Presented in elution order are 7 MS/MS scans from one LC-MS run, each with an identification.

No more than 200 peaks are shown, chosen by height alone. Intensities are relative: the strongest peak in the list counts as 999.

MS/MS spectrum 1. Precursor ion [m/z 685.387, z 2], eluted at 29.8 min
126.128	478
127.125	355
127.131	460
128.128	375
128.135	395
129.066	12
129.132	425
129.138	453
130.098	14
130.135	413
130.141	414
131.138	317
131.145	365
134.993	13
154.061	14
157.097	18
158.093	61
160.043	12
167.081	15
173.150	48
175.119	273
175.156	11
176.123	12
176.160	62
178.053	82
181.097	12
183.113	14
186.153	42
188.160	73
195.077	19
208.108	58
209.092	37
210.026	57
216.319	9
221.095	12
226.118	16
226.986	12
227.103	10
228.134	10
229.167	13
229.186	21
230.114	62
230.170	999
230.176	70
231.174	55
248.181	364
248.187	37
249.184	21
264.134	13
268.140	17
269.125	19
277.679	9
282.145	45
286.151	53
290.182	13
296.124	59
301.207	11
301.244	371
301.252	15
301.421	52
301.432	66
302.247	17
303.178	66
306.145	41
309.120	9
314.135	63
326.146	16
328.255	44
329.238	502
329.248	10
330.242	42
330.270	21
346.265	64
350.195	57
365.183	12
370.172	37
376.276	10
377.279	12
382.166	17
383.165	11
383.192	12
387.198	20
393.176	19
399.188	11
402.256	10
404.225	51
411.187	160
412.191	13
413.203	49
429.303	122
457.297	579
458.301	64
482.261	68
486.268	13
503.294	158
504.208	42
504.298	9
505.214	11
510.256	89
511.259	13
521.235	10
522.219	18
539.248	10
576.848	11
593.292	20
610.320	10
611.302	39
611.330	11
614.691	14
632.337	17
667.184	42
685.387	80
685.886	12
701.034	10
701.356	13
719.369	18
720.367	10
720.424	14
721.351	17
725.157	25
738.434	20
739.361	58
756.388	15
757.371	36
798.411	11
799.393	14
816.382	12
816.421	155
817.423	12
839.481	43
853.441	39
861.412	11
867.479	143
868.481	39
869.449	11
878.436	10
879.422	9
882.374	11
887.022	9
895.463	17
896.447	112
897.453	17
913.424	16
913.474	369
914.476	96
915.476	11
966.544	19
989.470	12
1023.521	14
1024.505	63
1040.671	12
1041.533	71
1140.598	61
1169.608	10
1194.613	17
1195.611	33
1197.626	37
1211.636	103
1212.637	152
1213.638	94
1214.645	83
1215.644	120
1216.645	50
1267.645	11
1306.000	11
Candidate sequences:
  [TMT6plex]-VQPPSEVTQR (0.99)
Assigned peaks: intact tag at 230.17 | b(2) at 457.30 | b(1) at 329.24 | tag reporter at 126.13 | tag reporter at 127.13 | tag reporter at 129.14 | tag reporter at 129.13 | tag reporter at 130.14 | tag reporter at 130.14 | tag reporter at 128.14 | tag reporter at 128.13 | a(1) at 301.24 | y(8) at 913.47 | tag reporter at 131.15 | tag reporter at 127.13 | tag reporter at 131.14 | y(1) at 175.12 | int PPSE at 411.19 | y(4) at 503.29 | y(7) at 816.42 | b(6) at 867.48 | a(2) at 429.30 | y(8)-NH3 at 896.45 | y(8) iso1 at 914.48 | int PPSEV at 510.26 | p²⁺ at 685.39 | y(9) at 1041.53 | y(2) at 303.18 | b(2) iso1 at 458.30 | y(9)-NH3 at 1024.51 | int PSE at 314.14 | int TQ at 230.11 | y(1)-NH3 at 158.09 | int PSE-H2O at 296.12 | intact tag iso1 at 231.17 | y(2)-NH3 at 286.15 | y(3) at 404.23 | int PSEV at 413.20 | int PPS at 282.15 | a(6) at 839.48 | b(1) iso1 at 330.24 | int PPSEVT at 611.30 | b(6) iso1 at 868.48 | b(5) at 738.43 | y(3)-NH3 at 387.20 | b(7) at 966.54 | y(6) at 719.37 | y(8)-NH3 iso1 at 897.45 | y(5) at 632.34 | y(8)-H2O at 895.46 | int QP at 226.12 | y(9)-H2O at 1023.52 | b(5)-H2O at 720.42 | y(7)-NH3 at 799.39 | int PPSE iso1 at 412.19 | int PPS-H2O at 264.13 | y(4)-NH3 at 486.27 | y(6)-H2O at 701.36 | int PPSEV iso1 at 511.26 | y(7) iso1 at 817.42 | p²⁺ iso1 at 685.89 | y(1) iso1 at 176.12 | y(7)-H2O at 798.41 | y(8) iso2 at 915.48 | y(6) iso1 at 720.37 | y(4) iso1 at 504.30

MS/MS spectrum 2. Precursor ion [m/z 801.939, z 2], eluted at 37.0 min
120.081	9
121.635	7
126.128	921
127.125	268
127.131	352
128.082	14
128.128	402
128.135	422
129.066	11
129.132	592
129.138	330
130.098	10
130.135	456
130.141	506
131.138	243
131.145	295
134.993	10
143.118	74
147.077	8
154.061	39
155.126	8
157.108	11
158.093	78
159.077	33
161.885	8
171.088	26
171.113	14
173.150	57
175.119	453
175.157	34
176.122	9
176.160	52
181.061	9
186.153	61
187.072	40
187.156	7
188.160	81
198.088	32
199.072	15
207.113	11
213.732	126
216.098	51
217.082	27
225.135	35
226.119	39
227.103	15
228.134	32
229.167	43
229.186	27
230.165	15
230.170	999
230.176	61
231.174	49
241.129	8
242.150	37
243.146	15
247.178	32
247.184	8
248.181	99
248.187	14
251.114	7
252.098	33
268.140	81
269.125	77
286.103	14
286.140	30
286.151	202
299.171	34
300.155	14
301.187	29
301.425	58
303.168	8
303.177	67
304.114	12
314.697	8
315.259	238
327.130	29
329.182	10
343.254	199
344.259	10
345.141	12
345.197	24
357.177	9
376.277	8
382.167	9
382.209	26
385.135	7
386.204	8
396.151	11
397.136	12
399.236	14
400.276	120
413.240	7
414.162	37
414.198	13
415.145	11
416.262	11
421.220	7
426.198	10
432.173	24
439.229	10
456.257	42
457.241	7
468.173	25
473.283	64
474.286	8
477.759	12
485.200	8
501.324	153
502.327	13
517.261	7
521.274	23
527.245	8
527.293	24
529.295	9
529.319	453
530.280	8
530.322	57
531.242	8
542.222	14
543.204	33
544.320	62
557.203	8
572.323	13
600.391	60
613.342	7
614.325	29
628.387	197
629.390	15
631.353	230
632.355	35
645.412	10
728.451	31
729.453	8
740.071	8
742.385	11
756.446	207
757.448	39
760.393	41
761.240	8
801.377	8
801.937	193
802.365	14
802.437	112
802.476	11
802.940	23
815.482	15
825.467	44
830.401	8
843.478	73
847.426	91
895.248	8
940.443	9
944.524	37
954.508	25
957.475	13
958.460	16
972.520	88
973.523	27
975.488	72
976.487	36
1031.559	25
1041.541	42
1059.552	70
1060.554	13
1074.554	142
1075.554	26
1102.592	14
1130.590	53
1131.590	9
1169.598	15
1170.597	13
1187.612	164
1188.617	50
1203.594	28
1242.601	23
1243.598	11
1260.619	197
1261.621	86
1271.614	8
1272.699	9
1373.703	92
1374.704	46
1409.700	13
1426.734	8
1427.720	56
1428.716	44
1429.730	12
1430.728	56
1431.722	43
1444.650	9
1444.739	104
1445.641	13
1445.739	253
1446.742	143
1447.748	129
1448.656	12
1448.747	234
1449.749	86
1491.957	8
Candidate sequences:
  [TMT6plex]-LGEVQSESAGIQR (0.99)
Assigned peaks: intact tag at 230.17 | tag reporter at 126.13 | tag reporter at 129.13 | tag reporter at 130.14 | tag reporter at 130.14 | y(1) at 175.12 | b(3) at 529.32 | tag reporter at 128.14 | tag reporter at 128.13 | tag reporter at 127.13 | tag reporter at 129.14 | tag reporter at 131.15 | tag reporter at 127.13 | tag reporter at 131.14 | a(1) at 315.26 | y(6) at 631.35 | b(5) at 756.45 | y(2)-NH3 at 286.15 | b(1) at 343.25 | b(4) at 628.39 | y(12) at 1260.62 | p²⁺ at 801.94 | b(10) at 1187.61 | a(3) at 501.32 | y(10) at 1074.55 | b(2) at 400.28 | p²⁺ iso1 at 802.44 | y(8) at 847.43 | b(7) at 972.52 | y(12) iso1 at 1261.62 | y(1)-NH3 at 158.09 | int GI-CO at 143.12 | b(6) at 843.48 | y(9) at 975.49 | b(8) at 1059.55 | y(2) at 303.18 | y(4) at 473.28 | y(5) at 544.32 | a(4) at 600.39 | b(3) iso1 at 530.32 | b(9) at 1130.59 | int QS at 216.10 | b(10) iso1 at 1188.62 | intact tag iso1 at 231.17 | b(6)-H2O at 825.47 | b(8)-H2O at 1041.54 | y(4)-NH3 at 456.26 | y(7) at 760.39 | int GE at 187.07 | b(5) iso1 at 757.45 | int IQ at 242.15 | a(7) at 944.52 | y(9) iso1 at 976.49 | y(6) iso1 at 632.36 | int GIQ at 299.17 | int SA at 159.08 | int QS-H2O at 198.09 | int VQ at 228.13 | a(5) at 728.45 | int GEV at 286.14 | y(6)-NH3 at 614.33 | int QSE-H2O at 327.13 | y(11) at 1203.59 | b(7) iso1 at 973.52 | int SE at 217.08 | y(10) iso1 at 1075.55 | b(7)-H2O at 954.51 | a(8) at 1031.56 | y(5)-NH3 at 527.29 | int QSES at 432.17 | p²⁺ iso2 at 802.94 | y(12)-H2O at 1242.60 | y(9)-NH3 at 958.46 | b(4) iso1 at 629.39 | a(6) at 815.48 | b(10)-H2O at 1169.60 | int SE-H2O at 199.07 | int GI at 171.11 | a(9) at 1102.59 | y(3)-NH3 at 399.24 | int SES-H2O at 286.10 | int GEVQ at 414.20 | a(3) iso1 at 502.33 | b(10)-H2O iso1 at 1170.60 | b(8) iso1 at 1060.55 | y(9)-H2O at 957.48 | int QSE at 345.14 | int SES at 304.11 | y(1)-H2O at 157.11 | int AG at 129.07 | y(7)-H2O at 742.39 | y(3) at 416.26 | y(12)-H2O iso1 at 1243.60 | int SAGI at 329.18 | b(1) iso1 at 344.26 | int EVQ at 357.18 | b(9) iso1 at 1131.59 | y(1) iso1 at 176.12 | y(8)-NH3 at 830.40 | y(4) iso1 at 474.29 | a(5) iso1 at 729.45 | y(6)-H2O at 613.34

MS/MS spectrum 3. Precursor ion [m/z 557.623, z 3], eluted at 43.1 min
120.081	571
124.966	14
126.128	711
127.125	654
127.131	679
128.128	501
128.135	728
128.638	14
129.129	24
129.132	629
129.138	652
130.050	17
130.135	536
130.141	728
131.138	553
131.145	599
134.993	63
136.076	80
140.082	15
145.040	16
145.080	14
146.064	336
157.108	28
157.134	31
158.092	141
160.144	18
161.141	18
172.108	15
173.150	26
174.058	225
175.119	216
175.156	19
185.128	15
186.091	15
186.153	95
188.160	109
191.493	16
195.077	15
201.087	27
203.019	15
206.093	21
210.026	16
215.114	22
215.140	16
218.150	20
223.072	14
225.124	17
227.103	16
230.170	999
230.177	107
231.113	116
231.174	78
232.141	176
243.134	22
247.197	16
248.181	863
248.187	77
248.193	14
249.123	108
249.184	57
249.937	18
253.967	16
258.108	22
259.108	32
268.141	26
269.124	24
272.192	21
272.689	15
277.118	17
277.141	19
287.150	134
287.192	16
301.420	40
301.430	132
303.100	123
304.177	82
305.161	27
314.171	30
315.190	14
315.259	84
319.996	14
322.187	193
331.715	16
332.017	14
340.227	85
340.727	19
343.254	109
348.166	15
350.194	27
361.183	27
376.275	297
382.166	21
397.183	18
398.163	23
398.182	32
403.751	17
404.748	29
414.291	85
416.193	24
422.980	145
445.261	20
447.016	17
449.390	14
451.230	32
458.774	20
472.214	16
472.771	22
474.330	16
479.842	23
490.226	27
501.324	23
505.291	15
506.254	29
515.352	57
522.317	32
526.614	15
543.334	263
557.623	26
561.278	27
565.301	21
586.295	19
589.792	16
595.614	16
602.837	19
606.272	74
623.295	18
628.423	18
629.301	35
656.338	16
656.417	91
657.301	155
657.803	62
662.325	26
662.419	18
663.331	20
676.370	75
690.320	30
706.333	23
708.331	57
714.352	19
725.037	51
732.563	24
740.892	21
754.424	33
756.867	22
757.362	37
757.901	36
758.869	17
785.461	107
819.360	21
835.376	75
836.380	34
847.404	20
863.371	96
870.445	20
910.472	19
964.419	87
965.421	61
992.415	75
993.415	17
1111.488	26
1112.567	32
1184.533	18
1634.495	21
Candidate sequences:
  [Acetyl]-MEFRQEEFRK[TMT6plex] (0.98)
Assigned peaks: intact tag at 230.17 | tag reporter at 130.14 | tag reporter at 128.14 | tag reporter at 126.13 | tag reporter at 127.13 | tag reporter at 127.13 | tag reporter at 129.14 | tag reporter at 129.13 | tag reporter at 131.15 | imm(F) at 120.08 | tag reporter at 131.14 | tag reporter at 130.14 | tag reporter at 128.13 | a(1) at 146.06 | y(1) at 376.28 | b(1) at 174.06 | b(2) at 303.10 | b(6) at 863.37 | a(7) at 964.42 | y(3)²⁺ at 340.23 | intact tag iso1 at 231.17 | a(6) at 835.38 | y(8)-NH3²⁺ at 676.37 | b(7) at 992.42 | b(4) at 606.27 | a(7) iso1 at 965.42 | y(2)-NH3 at 515.35 | a(6) iso1 at 836.38 | y(4)²⁺ at 404.75 | int EFRQ at 561.28 | p³⁺ at 557.62 | tag reporter at 129.13 | y(9)-NH3²⁺ at 740.89 | y(3)²⁺ iso1 at 340.73 | y(7)-NH3²⁺ at 602.84 | y(3)-NH3 at 662.42 | b(7) iso1 at 993.42 | y(3)-NH3²⁺ at 331.72
Likely co-fragmented peptide: [TMT6plex]-IAELEIQREEGR, charge 3, m/z 557.98; its peaks: y(1) at 175.12 | y(2) at 232.14 | y(3) at 361.18 | b(2) at 414.29 | y(4) at 490.23 | b(3) at 543.33 | b(4) at 656.42 | b(5) at 785.46

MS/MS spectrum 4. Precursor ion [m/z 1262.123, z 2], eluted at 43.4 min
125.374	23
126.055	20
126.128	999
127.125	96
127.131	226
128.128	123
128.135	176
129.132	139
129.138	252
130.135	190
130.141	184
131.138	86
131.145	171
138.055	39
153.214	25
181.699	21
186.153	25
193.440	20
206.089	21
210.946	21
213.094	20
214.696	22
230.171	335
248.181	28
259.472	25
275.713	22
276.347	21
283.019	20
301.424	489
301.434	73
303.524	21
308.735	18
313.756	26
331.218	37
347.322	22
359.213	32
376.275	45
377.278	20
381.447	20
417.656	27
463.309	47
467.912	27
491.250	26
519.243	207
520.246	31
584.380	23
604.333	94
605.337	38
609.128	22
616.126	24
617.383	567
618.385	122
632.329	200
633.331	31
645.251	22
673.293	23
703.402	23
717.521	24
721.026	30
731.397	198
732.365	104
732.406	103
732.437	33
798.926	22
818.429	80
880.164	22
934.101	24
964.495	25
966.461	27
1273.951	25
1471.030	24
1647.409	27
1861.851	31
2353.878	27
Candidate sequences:
  [TMT6plex]-EC[Carbamidomethyl]LVSSSGNDNTENGLPGSK[TMT6plex] (0.90)
Assigned peaks: tag reporter at 126.13 | y(4) at 617.38 | intact tag at 230.17 | tag reporter at 129.14 | tag reporter at 127.13 | b(2) at 519.24 | b(3) at 632.33 | b(4) at 731.40 | tag reporter at 130.14 | tag reporter at 130.14 | tag reporter at 128.14 | tag reporter at 131.15 | tag reporter at 129.13 | tag reporter at 128.13 | y(4) iso1 at 618.39 | b(4) iso1 at 732.41 | tag reporter at 127.13 | a(3) at 604.33 | tag reporter at 131.14 | b(5) at 818.43 | y(2) at 463.31 | y(1) at 376.28 | a(3) iso1 at 605.34 | a(1) at 331.22 | b(1) at 359.21 | b(3) iso1 at 633.33 | b(2) iso1 at 520.25 | a(2) at 491.25 | a(4) at 703.40 | y(1) iso1 at 377.28

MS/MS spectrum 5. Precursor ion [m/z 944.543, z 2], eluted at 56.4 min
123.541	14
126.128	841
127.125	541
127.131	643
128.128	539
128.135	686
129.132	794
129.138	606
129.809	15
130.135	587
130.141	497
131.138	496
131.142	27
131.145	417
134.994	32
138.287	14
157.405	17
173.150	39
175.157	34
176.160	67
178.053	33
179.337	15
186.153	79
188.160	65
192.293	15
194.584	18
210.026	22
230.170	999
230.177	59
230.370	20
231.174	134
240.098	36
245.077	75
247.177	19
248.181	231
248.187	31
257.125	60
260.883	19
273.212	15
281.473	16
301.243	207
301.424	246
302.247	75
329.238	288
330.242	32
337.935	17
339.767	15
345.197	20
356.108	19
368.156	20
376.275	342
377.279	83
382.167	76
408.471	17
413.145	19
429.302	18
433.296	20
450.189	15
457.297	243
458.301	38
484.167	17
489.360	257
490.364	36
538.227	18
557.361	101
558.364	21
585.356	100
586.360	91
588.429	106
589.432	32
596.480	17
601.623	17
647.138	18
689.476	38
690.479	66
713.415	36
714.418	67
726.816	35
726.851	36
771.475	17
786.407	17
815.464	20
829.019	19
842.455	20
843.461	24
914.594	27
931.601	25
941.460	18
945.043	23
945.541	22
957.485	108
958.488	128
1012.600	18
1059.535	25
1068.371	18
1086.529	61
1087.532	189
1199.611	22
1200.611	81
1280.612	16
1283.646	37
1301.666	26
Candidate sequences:
  [TMT6plex]-VQQQEDEITVLK[TMT6plex] (0.99)
Assigned peaks: intact tag at 230.17 | tag reporter at 126.13 | tag reporter at 129.13 | tag reporter at 128.14 | tag reporter at 127.13 | tag reporter at 129.14 | tag reporter at 130.14 | tag reporter at 127.13 | tag reporter at 128.13 | tag reporter at 130.14 | tag reporter at 131.14 | tag reporter at 131.15 | y(1) at 376.28 | b(1) at 329.24 | y(2) at 489.36 | b(2) at 457.30 | a(1) at 301.24 | intact tag iso1 at 231.17 | b(6) iso1 at 958.49 | b(6) at 957.49 | y(3) at 588.43 | a(3) at 557.36 | b(3) at 585.36 | y(1) iso1 at 377.28 | a(1) iso1 at 302.25 | b(7) at 1086.53 | y(4) at 689.48 | b(2) iso1 at 458.30 | y(2) iso1 at 490.36 | b(4) at 713.42 | b(1) iso1 at 330.24 | y(3) iso1 at 589.43 | tag reporter at 131.14 | y(6) at 931.60 | b(8) at 1199.61 | a(3) iso1 at 558.36 | b(5) at 842.46 | a(2) at 429.30

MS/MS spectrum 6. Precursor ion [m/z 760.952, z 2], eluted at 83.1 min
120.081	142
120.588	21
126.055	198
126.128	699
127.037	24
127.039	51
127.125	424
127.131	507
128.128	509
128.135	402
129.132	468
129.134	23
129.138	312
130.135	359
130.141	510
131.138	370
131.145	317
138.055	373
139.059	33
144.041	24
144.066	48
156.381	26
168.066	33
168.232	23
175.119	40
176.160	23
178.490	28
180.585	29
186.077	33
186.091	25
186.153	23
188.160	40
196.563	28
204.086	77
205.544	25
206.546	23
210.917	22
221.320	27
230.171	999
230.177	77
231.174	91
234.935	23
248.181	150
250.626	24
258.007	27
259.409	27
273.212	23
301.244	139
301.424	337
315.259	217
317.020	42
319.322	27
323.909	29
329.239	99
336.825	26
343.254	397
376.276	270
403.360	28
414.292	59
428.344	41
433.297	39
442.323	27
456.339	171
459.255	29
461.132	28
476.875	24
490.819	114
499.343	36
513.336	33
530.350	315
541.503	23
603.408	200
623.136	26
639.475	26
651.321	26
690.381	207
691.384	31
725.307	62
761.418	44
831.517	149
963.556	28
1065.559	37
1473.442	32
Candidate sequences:
  [TMT6plex]-LIFIDC[Carbamidomethyl]PGK[TMT6plex] (0.99)
Assigned peaks: intact tag at 230.17 | tag reporter at 126.13 | tag reporter at 130.14 | tag reporter at 128.13 | tag reporter at 127.13 | tag reporter at 129.13 | tag reporter at 127.13 | tag reporter at 128.14 | b(1) at 343.25 | tag reporter at 131.14 | tag reporter at 130.14 | tag reporter at 131.15 | y(3) at 530.35 | tag reporter at 129.14 | y(1) at 376.28 | a(1) at 315.26 | y(4) at 690.38 | b(3) at 603.41 | b(2) at 456.34 | b(5) at 831.52 | imm(F) at 120.08 | intact tag iso1 at 231.17 | a(2) at 428.34 | y(2) at 433.30 | y(7) at 1065.56 | y(4) iso1 at 691.38 | tag reporter at 129.13

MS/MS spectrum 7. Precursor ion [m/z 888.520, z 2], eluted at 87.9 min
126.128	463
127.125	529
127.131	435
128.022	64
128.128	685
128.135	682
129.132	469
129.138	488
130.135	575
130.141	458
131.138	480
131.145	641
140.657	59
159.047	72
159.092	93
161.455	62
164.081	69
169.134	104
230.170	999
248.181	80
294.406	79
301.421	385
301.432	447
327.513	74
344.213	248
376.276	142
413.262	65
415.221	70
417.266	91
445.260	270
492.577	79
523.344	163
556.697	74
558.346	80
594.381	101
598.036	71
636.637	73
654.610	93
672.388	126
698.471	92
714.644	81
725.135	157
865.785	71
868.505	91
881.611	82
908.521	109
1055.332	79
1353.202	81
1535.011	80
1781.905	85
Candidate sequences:
  [TMT6plex]-NTLNPVWQAFK[TMT6plex] (0.99)
Assigned peaks: intact tag at 230.17 | tag reporter at 128.13 | tag reporter at 128.14 | tag reporter at 131.15 | tag reporter at 130.14 | tag reporter at 127.13 | tag reporter at 129.14 | tag reporter at 131.14 | tag reporter at 129.13 | tag reporter at 126.13 | tag reporter at 130.14 | tag reporter at 127.13 | b(2) at 445.26 | b(1) at 344.21 | y(2) at 523.34 | y(1) at 376.28 | b(4) at 672.39 | y(5) at 908.52 | y(3) at 594.38 | imm(W) at 159.09 | a(2) at 417.27 | b(6) at 868.51 | b(3) at 558.35

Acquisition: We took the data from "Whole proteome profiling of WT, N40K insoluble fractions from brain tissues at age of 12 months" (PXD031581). Organism of origin: Mus musculus. Insoluble proteome of hippocampus from 12-month-old wild-type and N40K transgenic mice (splicing-related Alzheimer's disease model) was profiled to find protein changes in insoluble fractions. Samples were TMT-multiplexed and fractionated by basic pH reverse-phase chromatography before LC-MS/MS. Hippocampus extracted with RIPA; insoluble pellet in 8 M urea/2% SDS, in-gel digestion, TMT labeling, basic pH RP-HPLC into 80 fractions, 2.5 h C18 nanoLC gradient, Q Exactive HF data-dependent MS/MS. Experimental condition: run type: fraction series; material: hippocampus; time: 12 months of age; extract: RIPA-insoluble fraction (8 M urea, 2% SDS); tmt mix: wild type and N40K transgenic; fraction: 34. Cleavage enzyme: trypsin. Acquired on Q Exactive HF with HCD.